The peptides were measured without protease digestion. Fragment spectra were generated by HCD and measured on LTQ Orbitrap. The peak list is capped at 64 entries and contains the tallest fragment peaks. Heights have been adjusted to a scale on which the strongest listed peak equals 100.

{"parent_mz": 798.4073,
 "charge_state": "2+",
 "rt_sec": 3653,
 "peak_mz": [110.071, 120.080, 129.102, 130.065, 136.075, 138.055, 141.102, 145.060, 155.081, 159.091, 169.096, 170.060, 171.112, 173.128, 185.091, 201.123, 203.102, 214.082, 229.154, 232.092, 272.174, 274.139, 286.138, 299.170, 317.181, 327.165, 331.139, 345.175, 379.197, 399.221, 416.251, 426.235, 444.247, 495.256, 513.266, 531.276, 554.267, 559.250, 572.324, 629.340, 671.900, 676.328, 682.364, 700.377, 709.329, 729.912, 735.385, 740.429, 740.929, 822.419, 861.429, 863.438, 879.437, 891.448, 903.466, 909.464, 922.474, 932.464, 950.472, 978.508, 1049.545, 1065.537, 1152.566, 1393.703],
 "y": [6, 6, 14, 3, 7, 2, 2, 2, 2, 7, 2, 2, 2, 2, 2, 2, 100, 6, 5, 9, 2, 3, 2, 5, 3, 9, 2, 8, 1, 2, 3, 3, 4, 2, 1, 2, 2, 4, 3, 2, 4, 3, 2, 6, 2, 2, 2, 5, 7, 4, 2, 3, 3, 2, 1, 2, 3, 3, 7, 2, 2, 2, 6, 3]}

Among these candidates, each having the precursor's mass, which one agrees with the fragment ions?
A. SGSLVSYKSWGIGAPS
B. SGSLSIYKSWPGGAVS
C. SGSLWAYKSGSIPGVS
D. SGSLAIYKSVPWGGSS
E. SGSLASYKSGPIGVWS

Final answer: A, SGSLVSYKSWGIGAPS.

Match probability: 0.99
Annotation: 136.075 imm. Y | 141.102 internal-AP-CO | 145.060 b2 | 159.091 imm. W | 169.096 internal-AP | 171.112 internal-GI | 173.128 internal-SL-CO | 185.091 y2-H2O | 201.123 internal-SL | 203.102 y2 | 214.082 b3-H2O | 232.092 b3 | 274.139 y3 | 299.170 internal-GIGA | 317.181 a4 | 327.165 b4-H2O | 331.139 internal-SWG | 345.175 b4 | 379.197 internal-SYK | 416.251 a5 | 426.235 b5-H2O | 444.247 b5 | 513.266 b6-H2O | 531.276 b6 | 676.328 b7-H2O | 891.448 b9-H2O | 909.464 b9 | 1065.537 y10 | 1152.566 b11 | 1393.703 b14